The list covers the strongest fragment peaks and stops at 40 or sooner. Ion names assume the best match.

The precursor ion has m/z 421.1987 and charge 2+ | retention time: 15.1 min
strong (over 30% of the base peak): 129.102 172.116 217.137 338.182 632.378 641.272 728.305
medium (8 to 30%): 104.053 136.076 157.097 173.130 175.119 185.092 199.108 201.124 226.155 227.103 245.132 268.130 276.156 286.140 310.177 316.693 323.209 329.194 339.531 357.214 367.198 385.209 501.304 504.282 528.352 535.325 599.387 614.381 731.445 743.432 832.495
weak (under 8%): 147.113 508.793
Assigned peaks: y(1)+ +R = 175.119 | y(2)+ +Y = 338.182 | y(5)+ +GMD = 641.272 | y(6)+ +S = 728.305 | b(2)+ +LS = 201.124 | a(2)+ = 173.130 | M immonium = 104.053 | Y immonium = 136.076
Rank 1: LSGMDYR [almost certain, 98%]
Mods: none; Precursor error: +3.4 ppm; Bond coverage: 4 of 6; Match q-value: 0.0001; Taxon: Methanococcus maripaludis; Measured neutral mass: 840.383 Da; Order not fixed by the main ion series: G3-D5
Probable second peptide in the scan: MIPSTVPPKYK, charge 3, m/z 420.91; its peaks: y(1)+ = 147.113 | b(2)+ = 245.132 | y(2)+ = 310.177 | y(4)+ = 535.325 | y(5)+ = 632.378 | y(6)+ = 731.445 | y(7)+ = 832.495

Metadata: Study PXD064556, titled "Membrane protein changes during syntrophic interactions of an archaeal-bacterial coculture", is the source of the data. Species listed for the study: Nitratidesulfovibrio vulgaris str. Hildenborough and Methanococcus maripaludis S2. Conditions of this sample: treatment: monoculture; material: whole cells; medium: CCMA medium, anaerobic, 37 °C; time: stationary phase. The peptides come from proteins digested with trypsin. Setup: Orbitrap Exploris 480, HCD.